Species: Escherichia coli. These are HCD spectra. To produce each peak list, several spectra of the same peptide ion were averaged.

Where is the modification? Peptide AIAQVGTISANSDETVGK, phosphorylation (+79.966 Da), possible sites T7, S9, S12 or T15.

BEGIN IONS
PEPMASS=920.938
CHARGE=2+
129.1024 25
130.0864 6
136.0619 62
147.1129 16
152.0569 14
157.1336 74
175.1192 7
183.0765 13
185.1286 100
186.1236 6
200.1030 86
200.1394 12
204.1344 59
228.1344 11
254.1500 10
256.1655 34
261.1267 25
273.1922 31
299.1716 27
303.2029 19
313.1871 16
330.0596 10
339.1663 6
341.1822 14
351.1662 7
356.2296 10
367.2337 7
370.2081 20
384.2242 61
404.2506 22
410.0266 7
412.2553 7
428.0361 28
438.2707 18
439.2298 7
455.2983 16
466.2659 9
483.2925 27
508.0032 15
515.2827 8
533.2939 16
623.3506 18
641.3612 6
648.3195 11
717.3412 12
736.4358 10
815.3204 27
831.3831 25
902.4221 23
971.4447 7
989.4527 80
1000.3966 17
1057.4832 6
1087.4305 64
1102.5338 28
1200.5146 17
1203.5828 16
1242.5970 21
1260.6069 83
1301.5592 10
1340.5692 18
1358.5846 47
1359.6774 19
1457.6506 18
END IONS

AIAQVGTISANS[+79.9663]DETVGK, modified at S12. S12, not S9, is consistent with y7+ at 815.3204 and y9+ at 1000.3966. For y4+ at 404.2506, y5+ at 533.2939 and y6+ at 648.3195, S12 gives a match and placement on T15 gives none. A fit to y7+ at 815.3204, y10+ at 1087.4305 and y11+ at 1200.5146 is obtained with S12 and not with T7.

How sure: 99%
Ions assigned: 129.1024 y1-H2O+, 130.0864 y1-NH3+, 147.1129 y1+, 157.1336 a2+, 185.1286 b2+, 186.1236 y2-H2O+, 200.1030 int AQ, 200.1394 int QV-CO, 204.1344 y2+, 228.1344 int QV, 256.1655 b3+, 299.1716 int AQV, 303.2029 y3+, 313.1871 int IAQ, 356.2296 a4+, 384.2242 b4+, 404.2506 y4+, 412.2553 int IAQV, 455.2983 a5+, 466.2659 b5-NH3+, 483.2925 b5+, 515.2827 y5-H2O+, 533.2939 y5+, 623.3506 b7-H2O+, 641.3612 b7+, 648.3195 y6+, 717.3412 y7-H3PO4+, 736.4358 b8-H2O+, 815.3204 y7+, 831.3831 y8-H3PO4+, 902.4221 y9-H3PO4+, 989.4527 y10-H3PO4+, 1000.3966 y9+, 1087.4305 y10+, 1102.5338 y11-H3PO4+, 1200.5146 y11+, 1203.5828 y12-H3PO4+, 1260.6069 y13-H3PO4+, 1301.5592 y12+, 1340.5692 y13-H2O+, 1358.5846 y13+, 1359.6774 y14-H3PO4+, 1457.6506 y14+